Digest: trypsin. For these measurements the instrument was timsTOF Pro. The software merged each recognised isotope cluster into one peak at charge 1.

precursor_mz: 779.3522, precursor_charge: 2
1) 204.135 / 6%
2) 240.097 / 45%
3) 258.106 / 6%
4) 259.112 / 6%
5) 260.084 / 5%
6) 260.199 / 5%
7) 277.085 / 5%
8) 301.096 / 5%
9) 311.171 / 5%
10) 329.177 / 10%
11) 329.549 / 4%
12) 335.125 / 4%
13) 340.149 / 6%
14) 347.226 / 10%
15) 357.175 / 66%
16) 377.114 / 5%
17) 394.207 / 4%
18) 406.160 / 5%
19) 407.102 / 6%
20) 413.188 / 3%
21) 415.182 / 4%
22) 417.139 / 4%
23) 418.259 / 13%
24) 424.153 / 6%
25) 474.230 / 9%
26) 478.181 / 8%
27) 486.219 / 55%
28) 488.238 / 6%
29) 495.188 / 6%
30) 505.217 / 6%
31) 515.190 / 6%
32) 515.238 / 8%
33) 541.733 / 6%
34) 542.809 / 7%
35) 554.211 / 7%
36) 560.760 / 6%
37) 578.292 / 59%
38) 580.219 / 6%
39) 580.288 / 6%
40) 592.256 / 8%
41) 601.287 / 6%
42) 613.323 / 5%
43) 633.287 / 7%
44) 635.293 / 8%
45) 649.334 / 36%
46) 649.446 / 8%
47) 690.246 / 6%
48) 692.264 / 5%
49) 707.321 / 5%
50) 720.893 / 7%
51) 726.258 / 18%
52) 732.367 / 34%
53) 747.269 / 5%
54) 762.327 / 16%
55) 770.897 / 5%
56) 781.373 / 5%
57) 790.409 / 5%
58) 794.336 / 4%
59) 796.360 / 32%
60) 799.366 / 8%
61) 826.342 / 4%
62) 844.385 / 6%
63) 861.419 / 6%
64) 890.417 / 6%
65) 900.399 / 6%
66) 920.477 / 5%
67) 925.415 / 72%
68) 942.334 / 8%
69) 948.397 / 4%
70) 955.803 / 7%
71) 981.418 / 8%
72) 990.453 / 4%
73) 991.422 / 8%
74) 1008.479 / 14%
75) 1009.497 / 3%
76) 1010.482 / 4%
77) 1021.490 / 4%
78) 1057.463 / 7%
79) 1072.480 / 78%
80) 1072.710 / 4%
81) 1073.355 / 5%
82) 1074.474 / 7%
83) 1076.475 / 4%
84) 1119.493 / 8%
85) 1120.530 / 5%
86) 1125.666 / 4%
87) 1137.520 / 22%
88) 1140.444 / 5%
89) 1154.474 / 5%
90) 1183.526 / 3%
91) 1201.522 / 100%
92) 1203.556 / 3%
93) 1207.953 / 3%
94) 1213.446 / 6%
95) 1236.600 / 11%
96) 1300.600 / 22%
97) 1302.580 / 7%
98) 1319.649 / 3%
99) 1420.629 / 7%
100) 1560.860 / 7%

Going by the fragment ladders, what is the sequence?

Precursor m/z 779.3522, charge 2+, neutral mass 1556.690 Da.

y series, read from the C-terminus, starting from water plus a proton (19.018):
y2 260.199: +241.181 = perhaps K + L/I (order unknown)
y3 347.226: +87.027 = S
y4 418.259: +71.033 = A
y5 578.292: +160.033 = C(+57.02)
y6 649.334: +71.042 = A
y7 796.360: +147.026 = M(+15.99)
y8 925.415: +129.055 = E
y9 1072.480: +147.065 = F
y10 1201.522: +129.042 = E
y11 1300.600: +99.078 = V
Spacing between the final y ion and MH+: 257.10 = perhaps A + W, or C(+57.02) + P, or E + Q (order unknown)

The b ladder begins at 1.007 (a proton) and is read from the N-terminus:
b2 258.106: +257.099 = perhaps A + W, or C(+57.02) + P, or E + Q (order unknown)
b3 357.175: +99.069 = V
b4 486.219: +129.044 = E
b5 633.287: +147.068 = F
b6 762.327: +129.040 = E
b ion 1140.444: +378.117 = unidentified residues

Combined: {257.099}VEFEM[+15.9949]AC[+57.0215]AS{241.181}. These steps give only the mass of each gap.

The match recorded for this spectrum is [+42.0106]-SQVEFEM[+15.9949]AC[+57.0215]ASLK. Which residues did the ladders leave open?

[+42.0106]-SQ accounts for the 257.099 gap (calc. 257.101).
LK accounts for the 241.181 gap (calc. 241.179).
The whole peptide comes to 1556.685 Da, against 1556.690 measured.

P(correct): 99%
Peak identities:
260.199 → y2
347.226 → y3
418.259 → y4
578.292 → y5
649.334 → y6
796.360 → y7
925.415 → y8
1072.480 → y9
1201.522 → y10
1300.600 → y11
258.106 → b2
357.175 → b3
486.219 → b4
633.287 → b5
762.327 → b6
1140.444 → b9
732.367 → y7-CH4SO
1008.479 → y9-CH4SO
1137.520 → y10-CH4SO
1183.526 → y10-H2O
592.256 → y10-H2O^2+
240.097 → b2-H2O
340.149 → b3-NH3
329.177 → a3
277.085 → int(EM[+15.9949])
406.160 → int(EFE)
424.153 → int(FEM[+15.9949])
495.188 → int(FEM[+15.9949]A)